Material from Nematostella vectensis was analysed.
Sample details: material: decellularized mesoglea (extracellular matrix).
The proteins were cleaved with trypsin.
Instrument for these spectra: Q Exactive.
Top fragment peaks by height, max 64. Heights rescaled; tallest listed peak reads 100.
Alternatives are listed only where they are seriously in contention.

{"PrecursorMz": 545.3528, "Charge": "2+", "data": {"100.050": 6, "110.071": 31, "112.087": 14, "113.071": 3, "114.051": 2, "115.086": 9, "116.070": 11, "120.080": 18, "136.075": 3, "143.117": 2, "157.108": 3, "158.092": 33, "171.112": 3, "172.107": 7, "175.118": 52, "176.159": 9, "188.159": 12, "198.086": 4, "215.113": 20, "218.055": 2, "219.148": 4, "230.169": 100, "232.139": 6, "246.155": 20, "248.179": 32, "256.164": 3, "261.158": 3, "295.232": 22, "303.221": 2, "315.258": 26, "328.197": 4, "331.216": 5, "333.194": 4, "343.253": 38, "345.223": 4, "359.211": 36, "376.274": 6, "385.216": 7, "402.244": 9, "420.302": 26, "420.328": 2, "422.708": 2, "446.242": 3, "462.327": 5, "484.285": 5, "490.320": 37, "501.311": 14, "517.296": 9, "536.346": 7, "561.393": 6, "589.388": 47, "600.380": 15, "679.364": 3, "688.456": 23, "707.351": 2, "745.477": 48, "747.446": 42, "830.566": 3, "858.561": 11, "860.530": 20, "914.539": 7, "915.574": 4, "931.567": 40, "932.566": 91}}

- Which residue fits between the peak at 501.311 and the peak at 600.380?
  The gap amounts to 99.069; the matching residue is valine (V) at residue mass 99.068.

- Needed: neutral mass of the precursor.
  The expression (m/z − 1.00728) × 2 evaluates to 1088.691 Da.

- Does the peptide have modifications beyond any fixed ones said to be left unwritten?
  Yes, as follows: a TMT 6/10/11-plex tag on the N-terminus.

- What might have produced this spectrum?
  1. [TMT6plex]-LFVVGLGR (0.99)

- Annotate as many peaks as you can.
  imm R-NH3 at 112.087; imm F at 120.080; internal GL-CO at 143.117; y1-H2O at 157.108; y1-NH3 at 158.092; internal GL at 171.112; y1 at 175.118; y2-NH3 at 215.113; tag ion at 230.169; y2 at 232.139; internal VVG at 256.164; a1 at 315.258; y3-NH3 at 328.197; b1 at 343.253; y3 at 345.223; y4-NH3 at 385.216; y4 at 402.244; a2 at 462.327; y5-NH3 at 484.285; b2 at 490.320; y5 at 501.311; p-H2O²⁺ at 536.346; a3 at 561.393; b3 at 589.388; y6 at 600.380; b4 at 688.456; b5 at 745.477; y7 at 747.446; a6 at 830.566; b6 at 858.561; b7 at 915.574

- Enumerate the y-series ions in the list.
  y1, y2, y3, y4, y5, y6 and y7.